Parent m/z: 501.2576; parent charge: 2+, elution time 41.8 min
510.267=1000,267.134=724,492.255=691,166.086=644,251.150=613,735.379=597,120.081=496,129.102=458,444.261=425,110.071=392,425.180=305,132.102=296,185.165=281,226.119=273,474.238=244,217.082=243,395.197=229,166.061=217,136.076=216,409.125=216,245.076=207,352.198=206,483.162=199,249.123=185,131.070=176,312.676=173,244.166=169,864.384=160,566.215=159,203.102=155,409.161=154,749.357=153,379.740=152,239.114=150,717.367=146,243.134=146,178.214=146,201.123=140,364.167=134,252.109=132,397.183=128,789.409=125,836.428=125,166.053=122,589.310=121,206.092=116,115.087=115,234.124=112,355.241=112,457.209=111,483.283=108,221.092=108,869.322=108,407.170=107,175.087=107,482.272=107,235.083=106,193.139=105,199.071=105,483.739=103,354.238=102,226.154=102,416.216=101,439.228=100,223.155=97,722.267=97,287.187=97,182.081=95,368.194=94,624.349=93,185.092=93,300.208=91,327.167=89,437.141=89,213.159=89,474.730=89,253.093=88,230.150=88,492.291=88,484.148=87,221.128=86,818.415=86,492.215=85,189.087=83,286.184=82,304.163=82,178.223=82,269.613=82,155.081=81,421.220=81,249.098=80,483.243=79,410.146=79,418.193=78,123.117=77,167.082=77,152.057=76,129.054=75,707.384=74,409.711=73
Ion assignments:
ion	m/z
Imm-H	110.071
Imm-F	120.081
y1	166.086
int. TS	189.087
a2	223.155
int. PQ	226.119
int. HT	239.114
y2-H2O	249.123
b2	251.150
y2	267.134
b6++	304.163
int. PQT	327.167
b3	352.198
b7++	368.194
y3	395.197
int. HTSA	397.183
b8-H2O++	409.711
b4-H2O	421.220
b4	439.228
y4-H2O	474.238
a5	482.272
b5	510.267
b6-H2O	589.310
a7	707.384
b7-H2O	717.367
b7	735.379
b8-H2O	818.415
b8	836.428
Peptide: IHTSAPQTF
Reliability: 99%
Mods: none; Molecular formula: C45H68N12O14; Calculated monoisotopic mass: 1000.4978 Da; Precursor error: +2.8 ppm; Matched intensity: 41%; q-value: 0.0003; Source protein: SEC23-interacting protein (SEC23IP, Q9Y6Y8); Protein's organism: Homo sapiens; Precursor neutral mass: 1000.501 Da; Order taken from the database: I1-H2

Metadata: The biological material was derived from Homo sapiens. Experimental condition: extract: HLA-I bound peptides (immunoprecipitation). No protease was added before measurement. Which instrument and fragmentation? Orbitrap Fusion Lumos and HCD.